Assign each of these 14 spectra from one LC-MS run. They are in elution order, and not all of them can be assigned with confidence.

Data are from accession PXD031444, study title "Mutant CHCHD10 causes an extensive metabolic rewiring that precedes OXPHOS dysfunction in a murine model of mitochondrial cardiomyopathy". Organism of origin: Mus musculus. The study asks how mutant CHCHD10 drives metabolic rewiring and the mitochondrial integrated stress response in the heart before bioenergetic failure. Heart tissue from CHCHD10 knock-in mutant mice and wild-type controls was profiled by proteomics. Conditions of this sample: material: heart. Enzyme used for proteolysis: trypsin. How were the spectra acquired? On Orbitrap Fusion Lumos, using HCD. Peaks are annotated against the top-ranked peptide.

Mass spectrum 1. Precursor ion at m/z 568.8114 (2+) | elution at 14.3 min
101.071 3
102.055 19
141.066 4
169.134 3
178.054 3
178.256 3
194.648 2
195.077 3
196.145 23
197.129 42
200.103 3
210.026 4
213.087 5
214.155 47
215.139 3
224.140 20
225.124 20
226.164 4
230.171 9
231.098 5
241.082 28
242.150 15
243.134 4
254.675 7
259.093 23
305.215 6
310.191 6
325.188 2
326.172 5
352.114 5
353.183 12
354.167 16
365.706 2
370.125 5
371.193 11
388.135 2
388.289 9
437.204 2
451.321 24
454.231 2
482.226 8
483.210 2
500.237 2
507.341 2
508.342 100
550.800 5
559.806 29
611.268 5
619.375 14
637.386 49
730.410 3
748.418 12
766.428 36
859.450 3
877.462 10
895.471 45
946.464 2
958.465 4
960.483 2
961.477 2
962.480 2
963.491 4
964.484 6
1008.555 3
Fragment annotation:
  451.321 y1 +K[TMTpro]
  508.342 y2 +G
  637.386 y3 +E
  766.428 y4 +E
  895.471 y5 +E
  1008.555 y6 +L
  242.150 b2 +QL
  371.193 b3 +E
  500.237 b4 +E
  619.375 y3-H2O
  748.418 y4-H2O
  877.462 y5-H2O
  224.140 b2-H2O
  225.124 b2-NH3
  353.183 b3-H2O
  354.167 b3-NH3
  482.226 b4-H2O
  483.210 b4-NH3
  611.268 b5-H2O
  101.071 a1
  214.155 a2
  559.806 p-H2O++
  215.139 int(LE-CO)
  231.098 int(EE-CO)
  241.082 int(EE-H2O)
  243.134 int(LE)
  259.093 int(EE)
  370.125 int(EEE-H2O)
  388.135 int(EEE)
  102.055 imm E
  305.215 cleaved tag
Sequences that fit:
#1 QLEEEGK[TMTpro], probability 0.99
Calculated mass: 1135.6046 Da
Matched intensity: 76%
Bond coverage: 6 of 6

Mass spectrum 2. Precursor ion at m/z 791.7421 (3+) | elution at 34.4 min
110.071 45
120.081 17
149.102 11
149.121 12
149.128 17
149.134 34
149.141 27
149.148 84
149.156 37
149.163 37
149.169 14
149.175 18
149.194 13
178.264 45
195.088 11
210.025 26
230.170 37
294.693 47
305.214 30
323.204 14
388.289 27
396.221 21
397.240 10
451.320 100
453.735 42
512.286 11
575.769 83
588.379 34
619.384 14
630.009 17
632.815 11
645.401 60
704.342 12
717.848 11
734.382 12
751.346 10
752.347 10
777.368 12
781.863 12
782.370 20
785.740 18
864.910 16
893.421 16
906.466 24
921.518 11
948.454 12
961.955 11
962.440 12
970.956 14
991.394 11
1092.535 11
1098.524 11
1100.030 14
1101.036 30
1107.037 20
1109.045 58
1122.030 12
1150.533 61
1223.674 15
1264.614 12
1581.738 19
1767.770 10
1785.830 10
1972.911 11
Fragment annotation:
  451.320 y1 +K[TMTpro]
  588.379 y2 +H
  294.693 y2++
  645.401 y3 +G
  323.204 y3++
  921.518 y5 +EF
  619.384 b3 +[TMTpro]-ASR
  396.221 b5++ +GD
  906.466 b6 +D
  453.735 b6++
  1150.533 b8 +ED
  575.769 b8++
  781.863 b12-H2O++
  195.088 int(GH)
  110.071 imm H
  120.081 imm F
  305.214 cleaved tag
  782.370 b12-H2O++ 13C
Sequences that fit:
#1 [TMTpro]-ASRGDDEDISTEFGHK[TMTpro] at M+1, probability 0.99
Calculated mass: 2371.1901 Da
Matched intensity: 42%
Bond coverage: 8 of 15

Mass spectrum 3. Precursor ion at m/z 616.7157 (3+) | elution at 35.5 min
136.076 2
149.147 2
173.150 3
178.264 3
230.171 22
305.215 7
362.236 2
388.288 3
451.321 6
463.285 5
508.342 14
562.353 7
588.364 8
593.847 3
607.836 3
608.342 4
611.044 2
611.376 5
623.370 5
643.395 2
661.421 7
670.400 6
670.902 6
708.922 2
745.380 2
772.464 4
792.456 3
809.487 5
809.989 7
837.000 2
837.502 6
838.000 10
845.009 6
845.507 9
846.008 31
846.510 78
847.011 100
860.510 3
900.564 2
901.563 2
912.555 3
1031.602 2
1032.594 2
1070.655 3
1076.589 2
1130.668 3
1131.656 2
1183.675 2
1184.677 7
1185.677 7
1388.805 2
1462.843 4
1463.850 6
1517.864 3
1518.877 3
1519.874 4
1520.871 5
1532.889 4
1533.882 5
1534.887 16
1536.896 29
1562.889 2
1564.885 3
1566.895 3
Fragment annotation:
  451.321 y1 +K[TMTpro]
  508.342 y2 +G
  623.370 y3 +D
  643.395 y6++ +VMK[TMTpro]
  362.236 b1 +[TMTpro]-G
  463.285 b2 +T
  562.353 b3 +V
  661.421 b4 +V
  792.456 b5 +M
  670.400 b7++ +K[TMTpro]D
  305.215 cleaved tag
  670.902 b7++ 13C
Sequences that fit:
#1 [TMTpro]-GTVVMK[TMTpro]DGK[TMTpro] at M+1, probability 0.90
Calculated mass: 1846.1168 Da
Matched intensity: 14%
Bond coverage: 8 of 8

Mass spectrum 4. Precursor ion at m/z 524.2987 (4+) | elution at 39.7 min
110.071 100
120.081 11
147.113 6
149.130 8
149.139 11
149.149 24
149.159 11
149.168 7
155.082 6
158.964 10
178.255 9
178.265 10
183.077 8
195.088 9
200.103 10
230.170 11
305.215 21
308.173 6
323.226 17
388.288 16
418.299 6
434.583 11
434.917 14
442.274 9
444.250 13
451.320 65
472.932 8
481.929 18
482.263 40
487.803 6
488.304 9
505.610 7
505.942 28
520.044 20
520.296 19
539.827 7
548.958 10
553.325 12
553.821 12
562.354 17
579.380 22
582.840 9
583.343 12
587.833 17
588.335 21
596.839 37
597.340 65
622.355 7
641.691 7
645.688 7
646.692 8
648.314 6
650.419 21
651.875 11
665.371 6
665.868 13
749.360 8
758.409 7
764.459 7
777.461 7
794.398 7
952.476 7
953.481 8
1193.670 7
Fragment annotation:
  451.320 y1 +K[TMTpro]
  579.380 y2 +Q
  650.419 y3 +A
  764.459 y4 +N
  418.299 b1 +[TMTpro]-L
  487.803 b6++
  553.325 b7++ +M
  596.839 b8++ +S
  665.371 b9++ +H
  481.929 b10+++ +N
  505.610 b11+++ +A
  562.354 y2-NH3
  587.833 b8-H2O++
  110.071 imm H
  305.215 cleaved tag
  482.263 b10+++ 13C
  488.304 b6++ 13C
  505.942 b11+++ 13C
  553.821 b7++ 13C
  588.335 b8-H2O++ 13C
  597.340 b8++ 13C
  665.868 b9++ 13C
Sequences that fit:
#1 [TMTpro]-LRDALTMSHNAQK[TMTpro] at M+1, probability 0.65
#2 [TMTpro]-LRDALTMSHN[Deamidated]AQK[TMTpro], probability 0.25
The 1 Da shift has two readings: isotope or deamidation.

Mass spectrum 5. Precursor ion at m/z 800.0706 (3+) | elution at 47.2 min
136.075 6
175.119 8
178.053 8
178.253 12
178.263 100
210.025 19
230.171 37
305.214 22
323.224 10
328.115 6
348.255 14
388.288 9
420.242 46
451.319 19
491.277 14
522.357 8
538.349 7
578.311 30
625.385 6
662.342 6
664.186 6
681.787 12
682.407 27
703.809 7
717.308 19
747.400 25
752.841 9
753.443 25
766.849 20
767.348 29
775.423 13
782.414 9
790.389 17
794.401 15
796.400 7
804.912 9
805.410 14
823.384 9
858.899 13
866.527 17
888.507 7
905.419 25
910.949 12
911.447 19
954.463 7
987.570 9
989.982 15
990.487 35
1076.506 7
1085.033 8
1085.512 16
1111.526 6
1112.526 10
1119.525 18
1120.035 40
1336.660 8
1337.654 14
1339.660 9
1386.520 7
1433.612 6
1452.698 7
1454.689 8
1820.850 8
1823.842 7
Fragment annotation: nothing assigned
Sequences that fit: no reliable match

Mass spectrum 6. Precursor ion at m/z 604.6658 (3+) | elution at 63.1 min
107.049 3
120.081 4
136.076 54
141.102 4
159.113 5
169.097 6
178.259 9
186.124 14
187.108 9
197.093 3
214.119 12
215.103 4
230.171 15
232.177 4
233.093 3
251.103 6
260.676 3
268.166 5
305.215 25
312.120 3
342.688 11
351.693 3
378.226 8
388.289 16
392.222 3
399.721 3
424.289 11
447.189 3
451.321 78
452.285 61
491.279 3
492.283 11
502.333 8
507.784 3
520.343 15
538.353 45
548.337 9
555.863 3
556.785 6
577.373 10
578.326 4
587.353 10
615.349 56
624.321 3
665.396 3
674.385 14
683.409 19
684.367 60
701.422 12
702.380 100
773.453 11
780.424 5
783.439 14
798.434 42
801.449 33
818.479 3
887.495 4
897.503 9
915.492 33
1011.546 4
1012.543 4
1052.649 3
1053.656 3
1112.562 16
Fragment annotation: nothing assigned
Sequences that fit: unidentified

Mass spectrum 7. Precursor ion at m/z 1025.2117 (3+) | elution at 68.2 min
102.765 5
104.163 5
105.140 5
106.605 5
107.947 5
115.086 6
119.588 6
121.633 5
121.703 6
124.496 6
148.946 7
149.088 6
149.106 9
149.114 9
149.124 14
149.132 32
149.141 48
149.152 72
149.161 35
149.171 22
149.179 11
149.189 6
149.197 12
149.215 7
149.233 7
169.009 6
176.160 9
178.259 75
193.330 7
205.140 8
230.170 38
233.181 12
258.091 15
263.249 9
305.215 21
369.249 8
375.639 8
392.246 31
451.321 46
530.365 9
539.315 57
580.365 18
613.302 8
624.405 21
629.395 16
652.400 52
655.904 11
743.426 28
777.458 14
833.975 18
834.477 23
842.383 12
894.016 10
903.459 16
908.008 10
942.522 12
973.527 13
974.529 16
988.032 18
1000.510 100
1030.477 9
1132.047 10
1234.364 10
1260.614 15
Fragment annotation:
  451.321 y1 +K[TMTpro]
  580.365 y2 +E
  743.426 y3 +Y
  903.459 y4 +C[Carbamidomethyl]
  1000.510 y5 +P
  392.246 b1 +[TMTpro]-S
  539.315 b2 +F
  652.400 b3 +I
  655.904 b6++ +PK[TMTpro]E
  833.975 b9++ +NQN
  624.405 a3
  305.215 cleaved tag
  834.477 b9++ 13C
Sequences that fit:
#1 [TMTpro]-SFIPK[TMTpro]ENQNFC[Carbamidomethyl]VPC[Carbamidomethyl]YEK[TMTpro] at M+1, probability 0.75
#2 [TMTpro]-SFIPK[TMTpro]EN[Deamidated]QNFC[Carbamidomethyl]VPC[Carbamidomethyl]YEK[TMTpro], probability 0.15
#3 [TMTpro]-SFIPK[TMTpro]ENQN[Deamidated]FC[Carbamidomethyl]VPC[Carbamidomethyl]YEK[TMTpro], probability 0.05
The 1 Da shift has two readings: isotope or deamidation.

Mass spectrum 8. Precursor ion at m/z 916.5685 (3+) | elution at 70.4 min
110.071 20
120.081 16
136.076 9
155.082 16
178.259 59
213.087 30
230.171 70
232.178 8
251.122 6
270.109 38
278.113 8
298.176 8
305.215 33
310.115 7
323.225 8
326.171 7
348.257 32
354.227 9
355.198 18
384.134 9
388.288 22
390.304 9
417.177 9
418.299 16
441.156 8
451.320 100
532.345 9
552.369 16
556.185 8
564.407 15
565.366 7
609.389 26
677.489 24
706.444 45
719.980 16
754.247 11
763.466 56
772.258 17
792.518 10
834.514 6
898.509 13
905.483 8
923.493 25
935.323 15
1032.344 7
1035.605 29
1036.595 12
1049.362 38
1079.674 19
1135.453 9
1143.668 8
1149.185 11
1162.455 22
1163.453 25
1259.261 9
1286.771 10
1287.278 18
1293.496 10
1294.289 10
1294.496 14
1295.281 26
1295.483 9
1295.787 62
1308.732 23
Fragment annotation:
  451.320 y1 +K[TMTpro]
  564.407 y2 +L
  677.489 y3 +L
  792.518 y4 +D
  719.980 y7++ +TLK[TMTpro]
  834.514 y9++ +ND
  418.299 b1 +[TMTpro]-L
  532.345 b2 +N
  1079.674 b4 +K[TMTpro]D
  1308.732 b6 +ND
  1035.605 b10++
  390.304 a1
  305.215 cleaved tag
Sequences that fit:
#1 [TMTpro]-LNK[TMTpro]DNDTLK[TMTpro]DLLK[TMTpro] at M+1, probability 0.99
Calculated mass: 2745.6747 Da
Matched intensity: 24%
Bond coverage: 8 of 12

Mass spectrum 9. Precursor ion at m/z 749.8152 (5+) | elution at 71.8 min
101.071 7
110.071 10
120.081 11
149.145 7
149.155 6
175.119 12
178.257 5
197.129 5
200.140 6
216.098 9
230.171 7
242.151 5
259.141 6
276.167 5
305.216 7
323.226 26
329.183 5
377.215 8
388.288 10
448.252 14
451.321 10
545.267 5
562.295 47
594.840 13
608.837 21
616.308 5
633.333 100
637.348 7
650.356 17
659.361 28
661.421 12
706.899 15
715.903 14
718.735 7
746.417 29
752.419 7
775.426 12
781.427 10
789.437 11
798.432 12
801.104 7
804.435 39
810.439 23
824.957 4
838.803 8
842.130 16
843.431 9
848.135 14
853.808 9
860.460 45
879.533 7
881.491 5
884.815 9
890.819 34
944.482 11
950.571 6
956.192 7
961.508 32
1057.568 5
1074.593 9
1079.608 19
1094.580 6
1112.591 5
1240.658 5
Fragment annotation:
  175.119 y1 +R
  276.167 y2 +T
  377.215 y3 +T
  448.252 y4 +A
  562.295 y5 +N
  633.333 y6 +A
  746.417 y7 +I
  860.460 y8 +N
  961.508 y9 +T
  1074.593 y10 +I
  1112.591 y21++
  718.735 b14+++
  752.419 b15+++ +T
  781.427 b16+++ +S
  810.439 b17+++ +S
  848.135 b18+++ +L
  890.819 b19+++ +Q
  259.141 y2-NH3
  545.267 y5-NH3
  616.308 y6-NH3
  843.431 y8-NH3
  944.482 y9-NH3
  1057.568 y10-NH3
  216.098 int(NT)
  242.151 int(LQ)
  329.183 int(SLQ)
  101.071 imm Q
  110.071 imm H
  120.081 imm F
  305.216 cleaved tag
Sequences that fit:
#1 [TMTpro]-LDK[TMTpro]FAAEHTIFASNTSSLQITNIANATTR at M+1, probability 0.95
Calculated mass: 3743.0139 Da
Matched intensity: 56%
Bond coverage: 16 of 28

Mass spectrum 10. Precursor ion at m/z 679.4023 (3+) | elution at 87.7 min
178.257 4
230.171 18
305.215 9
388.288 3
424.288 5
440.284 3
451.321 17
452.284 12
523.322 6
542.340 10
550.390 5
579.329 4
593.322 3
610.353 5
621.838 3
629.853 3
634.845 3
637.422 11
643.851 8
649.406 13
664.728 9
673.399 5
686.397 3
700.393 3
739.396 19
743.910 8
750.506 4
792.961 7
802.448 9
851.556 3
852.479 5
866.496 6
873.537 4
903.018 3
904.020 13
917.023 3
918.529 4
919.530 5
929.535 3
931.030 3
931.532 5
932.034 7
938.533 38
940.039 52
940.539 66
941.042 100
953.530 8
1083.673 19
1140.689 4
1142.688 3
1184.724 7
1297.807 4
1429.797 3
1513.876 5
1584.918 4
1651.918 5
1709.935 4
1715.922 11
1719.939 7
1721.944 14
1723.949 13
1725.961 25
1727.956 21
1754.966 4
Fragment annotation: nothing assigned
Sequences that fit: no confident match

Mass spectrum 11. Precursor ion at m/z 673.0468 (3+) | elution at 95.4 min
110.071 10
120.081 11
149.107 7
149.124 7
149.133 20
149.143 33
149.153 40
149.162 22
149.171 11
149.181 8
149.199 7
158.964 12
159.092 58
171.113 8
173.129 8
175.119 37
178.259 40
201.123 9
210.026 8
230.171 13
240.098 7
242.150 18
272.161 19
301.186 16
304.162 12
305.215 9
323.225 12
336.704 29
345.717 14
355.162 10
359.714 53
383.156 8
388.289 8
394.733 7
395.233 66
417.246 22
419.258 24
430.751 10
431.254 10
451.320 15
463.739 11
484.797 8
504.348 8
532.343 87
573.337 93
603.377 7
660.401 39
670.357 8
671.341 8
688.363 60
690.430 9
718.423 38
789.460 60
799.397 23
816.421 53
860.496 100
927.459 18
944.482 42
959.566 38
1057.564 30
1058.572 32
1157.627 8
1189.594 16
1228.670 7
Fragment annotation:
  175.119 y1 +R
  304.162 y2 +E
  417.246 y3 +L
  573.337 y5 +GV
  688.363 y6 +N[Deamidated]
  816.421 y7 +Q
  944.482 y8 +Q
  1057.564 y9 +L
  419.258 b1 +[TMTpro]-N
  532.343 b2 +L
  718.423 b3 +W
  789.460 b4 +A
  860.496 b5 +A
  959.566 b6 +V
  670.357 y6-H2O
  671.341 y6-NH3
  799.397 y7-NH3
  927.459 y8-NH3
  463.739 y8-H2O++
  504.348 a2
  690.430 a3
  171.113 int(AV)
  242.150 int(LQ)
  159.092 imm W
  305.215 cleaved tag
  1058.572 y9 13C
Sequences that fit:
#1 [TMTpro]-NLWAAVLQQN[Deamidated]GVLER at M+1, probability 0.90
Calculated mass: 2015.1125 Da
Matched intensity: 59%
Bond coverage: 13 of 14

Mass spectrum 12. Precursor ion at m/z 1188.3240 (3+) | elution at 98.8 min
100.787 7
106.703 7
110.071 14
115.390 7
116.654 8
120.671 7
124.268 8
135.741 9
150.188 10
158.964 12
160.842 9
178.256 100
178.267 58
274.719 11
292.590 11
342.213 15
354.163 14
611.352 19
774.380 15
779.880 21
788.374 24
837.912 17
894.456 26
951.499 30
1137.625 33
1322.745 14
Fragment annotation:
  611.352 y5
  1137.625 y10
  788.374 b13++
  837.912 b14++ +V
  894.456 b15++ +L
  110.071 imm H
Sequences that fit:
#1 [TMTpro]-C[Carbamidomethyl]AATNAAGTTQSHVLLLVQALPQISTPPEIR at M+1, probability 0.60

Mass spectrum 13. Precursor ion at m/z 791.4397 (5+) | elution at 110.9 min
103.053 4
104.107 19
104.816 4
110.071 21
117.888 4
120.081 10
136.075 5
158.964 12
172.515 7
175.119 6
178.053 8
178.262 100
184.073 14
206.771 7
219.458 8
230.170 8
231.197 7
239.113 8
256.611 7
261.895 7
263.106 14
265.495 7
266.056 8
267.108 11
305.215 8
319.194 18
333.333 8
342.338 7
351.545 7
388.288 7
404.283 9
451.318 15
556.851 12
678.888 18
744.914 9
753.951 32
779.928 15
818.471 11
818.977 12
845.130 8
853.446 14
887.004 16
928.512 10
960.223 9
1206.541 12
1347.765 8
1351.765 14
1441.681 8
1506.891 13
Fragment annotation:
  175.119 y1 +R
  1506.891 y10
  753.951 y10++
  818.471 y11++ +E
  887.004 y12++ +H
  556.851 b4++
  678.888 b6++ +ED
  779.928 b8++ +MA
  853.446 b9++ +M[Oxidation]
  110.071 imm H
  120.081 imm F
  136.075 imm Y
  305.215 cleaved tag
  818.977 y11++ 13C
Sequences that fit:
#1 [TMTpro]-FDK[TMTpro]IEDMAM[Oxidation]LTFLHEPAVLYNLK[TMTpro]ER at M+1, probability 0.80
#2 [TMTpro]-FDK[TMTpro]IEDM[Oxidation]AMLTFLHEPAVLYNLK[TMTpro]ER at M+1, probability 0.10
The fragments leave the site open.

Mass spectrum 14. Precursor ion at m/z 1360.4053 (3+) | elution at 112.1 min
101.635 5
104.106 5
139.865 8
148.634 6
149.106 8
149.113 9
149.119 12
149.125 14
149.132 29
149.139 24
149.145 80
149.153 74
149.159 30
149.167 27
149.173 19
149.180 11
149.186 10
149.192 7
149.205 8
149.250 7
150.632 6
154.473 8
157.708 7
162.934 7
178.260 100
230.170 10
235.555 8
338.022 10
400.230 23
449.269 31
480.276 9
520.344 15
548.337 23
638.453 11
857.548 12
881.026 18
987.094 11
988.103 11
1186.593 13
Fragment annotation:
  400.230 y4
  449.269 b2 +[TMTpro]-GS
  548.337 b3 +V
  857.548 b6 +PIV
  881.026 b11++
  987.094 b13++ +VL
  520.344 a3
Sequences that fit:
#1 [TMTpro]-GSVPIVNLK[TMTpro]DEVLSPSWDSLFSGSQGQLQPGAR at M+2, probability 0.35
#2 [TMTpro]-GSVPIVNLK[TMTpro]DEVLSPSWDSLFSGSQGQLQ[Deamidated]PGAR at M+1, probability 0.10
#3 [TMTpro]-GSVPIVNLK[TMTpro]DEVLSPSWDSLFSGSQGQ[Deamidated]LQPGAR at M+1, probability 0.10
#4 [TMTpro]-GSVPIVNLK[TMTpro]DEVLSPSWDSLFSGSQ[Deamidated]GQLQPGAR at M+1, probability 0.05
The 1 Da shift has two readings: isotope or deamidation.